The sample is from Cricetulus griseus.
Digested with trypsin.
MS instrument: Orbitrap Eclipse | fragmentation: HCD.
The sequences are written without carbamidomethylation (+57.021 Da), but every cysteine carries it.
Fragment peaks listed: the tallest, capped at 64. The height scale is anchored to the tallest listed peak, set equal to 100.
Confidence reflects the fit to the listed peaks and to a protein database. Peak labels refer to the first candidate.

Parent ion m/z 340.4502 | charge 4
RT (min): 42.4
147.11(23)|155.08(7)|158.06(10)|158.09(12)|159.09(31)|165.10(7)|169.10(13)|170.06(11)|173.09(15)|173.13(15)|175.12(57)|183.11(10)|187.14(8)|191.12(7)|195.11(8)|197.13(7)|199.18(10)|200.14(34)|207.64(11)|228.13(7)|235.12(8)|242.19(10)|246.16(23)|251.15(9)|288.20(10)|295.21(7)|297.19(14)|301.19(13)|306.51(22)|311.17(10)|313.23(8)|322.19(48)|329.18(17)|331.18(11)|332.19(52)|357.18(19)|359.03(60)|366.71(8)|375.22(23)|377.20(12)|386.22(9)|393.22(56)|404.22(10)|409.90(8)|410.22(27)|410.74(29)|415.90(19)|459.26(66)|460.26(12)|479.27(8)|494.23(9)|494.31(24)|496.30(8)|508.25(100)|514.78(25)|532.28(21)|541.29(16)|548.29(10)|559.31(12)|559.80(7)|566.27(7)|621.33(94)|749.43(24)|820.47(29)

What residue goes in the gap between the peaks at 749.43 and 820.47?
The gap equals 71.04 and corresponds to alanine (A), which has a residue mass of 71.04.

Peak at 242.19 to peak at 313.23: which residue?
The residue matching the gap of 71.04 is alanine (A), residue mass 71.04.

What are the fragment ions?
{"175.12": "y1", "322.19": "y2", "393.22": "y3", "508.25": "y4", "621.33": "y5", "311.17": "y5^2", "749.43": "y6", "375.22": "y6^2", "820.47": "y7", "410.74": "y7^2", "459.26": "y8^2", "306.51": "y8^3", "559.31": "y10^2", "415.90": "y11^3", "242.19": "b2", "313.23": "b3", "158.09": "y1-NH3", "366.71": "y6-NH3^2", "514.78": "y9-H2O^2", "295.21": "b3-H2O", "169.10": "int. PA", "200.14": "int. KA", "297.19": "int. PAK", "329.18": "int. KAE"}

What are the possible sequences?
IKAEPAKIDAFR (very strong)

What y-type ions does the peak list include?
y1, y2, y3, y4, y5, y6, y7, y8, y10 and y11.